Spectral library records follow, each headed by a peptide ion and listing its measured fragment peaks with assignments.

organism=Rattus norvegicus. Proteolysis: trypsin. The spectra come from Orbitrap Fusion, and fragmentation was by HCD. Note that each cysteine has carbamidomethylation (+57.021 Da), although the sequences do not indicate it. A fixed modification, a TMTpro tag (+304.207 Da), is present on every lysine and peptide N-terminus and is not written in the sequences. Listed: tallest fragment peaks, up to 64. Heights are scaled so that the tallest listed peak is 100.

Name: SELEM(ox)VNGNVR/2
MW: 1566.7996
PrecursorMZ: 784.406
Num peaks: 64
173.5009 6
175.1190 16 y1
198.0761 5
230.1703 12
232.1771 3
233.1804 6
257.1607 2 y2-17
258.1688 3
262.1511 4
274.1875 2 y2
305.2146 10 intact tag
364.2518 3 a1
371.2037 3 y3-17
392.2468 12 b1
445.2520 5 y4
451.3203 4
452.2834 3
499.2625 13
511.3197 3
521.2891 9 b2
539.3151 7
542.2679 4 y5-17
559.2951 5 y5
606.3779 3 a3
610.3878 2
634.3734 8 b3
636.4000 2
638.3834 8
641.3362 2 y6-17
656.3482 3
658.3633 4 y6
684.3422 2
709.3898 10
716.8892 10
731.3846 6
735.4206 5 a4
741.4005 8 y7-64
743.4023 3
752.4081 100 prec-64^2
763.4160 11 b4
776.8945 3
846.4529 6 b5-64
870.4427 3 y8-64
891.5097 5
914.4908 2
945.5208 3 b6-64
983.5267 7 y9-64
1112.5691 4 y10-64
1199.6012 4
1272.6373 2
1274.6455 3
1325.6466 4
1326.6488 5
1328.6566 2
1329.6619 3
1330.6608 4
1331.6670 6
1342.6731 13
1343.6725 29
1346.6821 20
1347.6859 25
1348.6897 31
1407.6670 2
1412.6910 4
Match confidence: 0.99

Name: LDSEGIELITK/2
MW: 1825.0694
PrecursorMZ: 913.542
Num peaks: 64
159.0918 5
173.4970 9
173.5018 14
175.1188 7
179.1697 7
230.1702 67
232.1769 8
233.1802 31
243.1340 7 internal IE
248.1937 7
288.1190 6
300.1553 6 internal EGI
305.2144 62 intact tag
323.2250 6
348.2565 5
388.2878 17
389.1295 4 internal DSEG
390.3037 26 a1
403.1459 7
413.2389 5 internal GIEL
418.2985 54 b1
420.2420 4
435.3256 5
451.3199 95 y1
533.3253 86 b2
552.3675 100 y2
598.3883 6
599.3912 6
613.2466 5
620.3575 20 b3
665.4514 55 y3
670.3379 5
721.4047 14 a4
744.3414 5
746.4590 7
749.4001 35 b4
778.5351 27 y4
806.4214 61 b5
883.5175 6
884.5200 6
889.5692 5 y5-18
891.5098 20 a6
904.5364 9 prec-18^2
907.5781 30 y5
919.5048 42 b6
1020.5535 9 a7
1030.5350 6 b7-18
1048.5477 89 b7
1077.6838 16 y7
1133.6322 8 a8
1143.6195 5 b8-18
1161.6312 63 b8
1274.7146 31 b9
1293.7572 15 y9
1357.7517 4 b10-18
1375.7659 10 b10
1408.7839 8 y10
1521.8748 5
1596.9158 4
1664.9373 11
1665.9404 25
1667.9496 12
1668.9513 19
1670.9583 29
Match confidence: 0.99

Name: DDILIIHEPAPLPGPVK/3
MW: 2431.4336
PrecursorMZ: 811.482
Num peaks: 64
155.0814 5 internal PG
169.0970 9 internal PA
173.4995 12
183.1491 16 internal PL-28
211.1439 4 internal PL
230.1702 10
233.1802 3
239.1137 4 internal HE-28
249.0981 8 internal HE-18
251.1500 7 internal IH
266.1498 12 internal PAP
267.1086 15 internal HE
305.2143 8 intact tag
323.2077 6
324.2241 14 y3^2
346.1509 4
351.2025 5 internal PGPV
351.2389 7
379.2340 6 internal PAPL
380.1928 9 internal IHE
381.2218 5
401.2611 29 y5^2
420.2412 6 b1
435.1986 4 internal HEPA
437.7636 7
451.3198 44 y1
468.2775 12
535.2682 26 b2
538.3516 6
550.3884 6 y2
562.8353 16 b7^2
590.3744 3 y9^2
618.3502 3 b8-18^2
627.3563 28 b8^2
647.4407 27 y3
648.3522 31 b3
651.4359 6
675.8828 13 b9^2
704.4622 20 y4
711.4010 8 b10^2
733.4413 5 a4
744.3884 5
760.4341 4
761.4362 78 b4
800.5128 6
801.5151 100 y5
802.4719 4
846.5253 6 a5
858.4326 5
873.5179 4
874.5201 80 b5
914.5989 4 y6
971.5155 8
986.6011 4
987.6041 51 b6
1011.6518 15 y7
1084.5975 4
1124.6630 6 b7
1154.6754 3
1179.7432 8 y9
1253.7076 6 b8
1465.8230 4
1466.8262 4
1467.8258 7
Match confidence: 0.99

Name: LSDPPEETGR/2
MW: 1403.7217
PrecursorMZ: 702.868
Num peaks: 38
158.0924 2 y1-17
173.5013 2
175.1189 4 y1
230.1701 4
232.1404 1 y2
233.1801 2
305.2143 4 intact tag
316.1613 1 y3-17
324.1553 2 internal PPE
333.1879 7 y3
356.1450 1 internal PEE
359.2083 1
390.3034 4 a1
418.2983 6 b1
451.3200 1
453.1978 3 internal PPEE
462.2305 4 y4
505.3302 2 b2
548.3717 1
554.2454 1 internal PPEET
591.2730 2 y5
602.3463 1 b3-18
620.3571 30 b3
628.2931 3
629.2773 3
688.3260 2 y6
717.4097 1 b4
725.3459 5
741.3522 2
767.3677 4 y7-18
768.3521 6 y7-17
785.3780 100 y7
985.5139 2
1243.5934 1
1244.5927 3
1247.6067 2
1248.6058 2
1249.6113 4
Match confidence: 0.99